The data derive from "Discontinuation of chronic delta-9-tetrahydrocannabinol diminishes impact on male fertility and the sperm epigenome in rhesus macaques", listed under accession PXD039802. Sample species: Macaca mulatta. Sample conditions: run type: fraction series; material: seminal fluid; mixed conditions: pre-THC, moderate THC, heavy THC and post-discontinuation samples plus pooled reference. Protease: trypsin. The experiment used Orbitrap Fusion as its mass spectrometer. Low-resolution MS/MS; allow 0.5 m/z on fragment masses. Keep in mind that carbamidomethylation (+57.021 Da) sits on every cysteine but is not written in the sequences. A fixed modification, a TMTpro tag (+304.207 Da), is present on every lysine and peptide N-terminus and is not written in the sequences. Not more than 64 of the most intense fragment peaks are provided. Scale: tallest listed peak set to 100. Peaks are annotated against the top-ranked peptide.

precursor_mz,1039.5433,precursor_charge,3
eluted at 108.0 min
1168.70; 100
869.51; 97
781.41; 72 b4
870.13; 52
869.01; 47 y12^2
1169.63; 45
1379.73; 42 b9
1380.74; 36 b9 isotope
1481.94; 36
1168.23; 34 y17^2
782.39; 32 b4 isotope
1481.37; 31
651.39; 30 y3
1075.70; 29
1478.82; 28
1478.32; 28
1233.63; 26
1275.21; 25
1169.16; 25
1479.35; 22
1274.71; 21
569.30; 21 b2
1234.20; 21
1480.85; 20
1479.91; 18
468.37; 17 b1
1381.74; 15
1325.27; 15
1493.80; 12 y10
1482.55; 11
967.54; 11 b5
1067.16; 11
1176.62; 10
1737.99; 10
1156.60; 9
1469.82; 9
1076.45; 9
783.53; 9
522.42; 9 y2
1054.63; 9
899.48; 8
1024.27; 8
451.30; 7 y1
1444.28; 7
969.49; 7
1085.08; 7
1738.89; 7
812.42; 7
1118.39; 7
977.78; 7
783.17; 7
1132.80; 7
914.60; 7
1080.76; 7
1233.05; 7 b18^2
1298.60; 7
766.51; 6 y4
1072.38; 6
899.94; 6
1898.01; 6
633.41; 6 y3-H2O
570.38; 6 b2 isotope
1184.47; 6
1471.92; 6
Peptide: YTPDWPSLDSRPLPSWFDEAK picked at isotope +1
Estimated probability: 0.30
Next best: something unlisted [0.70]
Observed mass: 3115.608 Da (M+1 peak)